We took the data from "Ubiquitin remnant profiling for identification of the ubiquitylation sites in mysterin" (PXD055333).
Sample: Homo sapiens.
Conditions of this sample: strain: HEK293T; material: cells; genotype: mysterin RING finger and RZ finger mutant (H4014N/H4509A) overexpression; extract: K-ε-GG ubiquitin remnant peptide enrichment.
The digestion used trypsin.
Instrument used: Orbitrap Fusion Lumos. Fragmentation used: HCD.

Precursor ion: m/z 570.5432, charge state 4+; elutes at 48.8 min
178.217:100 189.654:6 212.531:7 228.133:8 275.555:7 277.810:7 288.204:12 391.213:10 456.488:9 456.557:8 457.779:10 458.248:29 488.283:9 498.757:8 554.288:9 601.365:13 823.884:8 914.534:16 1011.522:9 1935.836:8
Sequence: VQVPNC(+57.02)DEIFYAGTGNLLLR [60%]; alternatively something unlisted [40%]
Precursor neutral mass: 2278.144 Da
Peak identities:
288.204 → y2 +LR
914.534 → y9
457.779 → y9^2+
228.133 → b2 +VQ